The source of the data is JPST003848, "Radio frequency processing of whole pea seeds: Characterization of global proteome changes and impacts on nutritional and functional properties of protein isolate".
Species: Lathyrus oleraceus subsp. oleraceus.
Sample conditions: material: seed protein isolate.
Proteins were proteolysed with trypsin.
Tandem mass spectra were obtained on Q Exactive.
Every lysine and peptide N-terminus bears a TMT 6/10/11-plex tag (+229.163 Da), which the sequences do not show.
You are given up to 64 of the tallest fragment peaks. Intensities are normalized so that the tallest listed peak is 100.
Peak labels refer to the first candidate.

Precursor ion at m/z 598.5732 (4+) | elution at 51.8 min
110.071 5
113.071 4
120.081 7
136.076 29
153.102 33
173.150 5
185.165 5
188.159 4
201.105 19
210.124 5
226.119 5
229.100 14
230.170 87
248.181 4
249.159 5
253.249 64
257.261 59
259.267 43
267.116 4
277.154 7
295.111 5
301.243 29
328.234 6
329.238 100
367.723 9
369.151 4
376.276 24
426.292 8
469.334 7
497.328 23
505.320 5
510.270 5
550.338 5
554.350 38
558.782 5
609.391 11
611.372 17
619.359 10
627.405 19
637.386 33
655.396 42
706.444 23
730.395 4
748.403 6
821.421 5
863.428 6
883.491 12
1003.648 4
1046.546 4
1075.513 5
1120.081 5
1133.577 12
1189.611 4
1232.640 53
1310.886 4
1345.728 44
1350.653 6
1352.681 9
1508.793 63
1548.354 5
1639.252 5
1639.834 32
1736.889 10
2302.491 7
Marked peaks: 376.276 [y(1)+ +K] | 505.320 [y(2)+ +E] | 619.359 [y(3)+ +N] | 748.403 [y(4)+ +E] | 863.428 [y(5)+ +D] | 510.270 [y(6)++ +R] | 1133.577 [y(7)+ +N] | 1232.640 [y(8)+ +V] | 1345.728 [y(9)+ +L] | 1508.793 [y(10)+ +Y] | 1639.834 [y(11)+ +M] | 1736.889 [y(12)+ +P] | 329.238 [b(1)+ +V] | 426.292 [b(2)+ +P] | 497.328 [b(3)+ +A] | 554.350 [b(4)+ +G] | 655.396 [b(5)+ +T] | 883.491 [b(7)+ +PM] | 1046.546 [b(8)+ +Y] | 730.395 [y(4)-H2O+] | 558.782 [y(7)-NH3++] | 637.386 [b(5)-H2O+] | 301.243 [a(1)+] | 469.334 [a(3)+] | 627.405 [a(5)+] | 201.105 [internal PM-CO] | 226.119 [internal PAG] | 229.100 [internal PM] | 249.159 [internal YL-CO] | 267.116 [internal MY-CO] | 277.154 [internal YL] | 295.111 [internal MY] | 136.076 [imm. Y] | 230.170 [whole tag]
Top candidate: VPAGTPMYLVNRDENEK (confidence 99%)
Mods: only the fixed ones
Formula: C99[13C]8H173N25[15N]2O32S
Calculated mass: 2390.2670 Da
Error: -1.4 ppm
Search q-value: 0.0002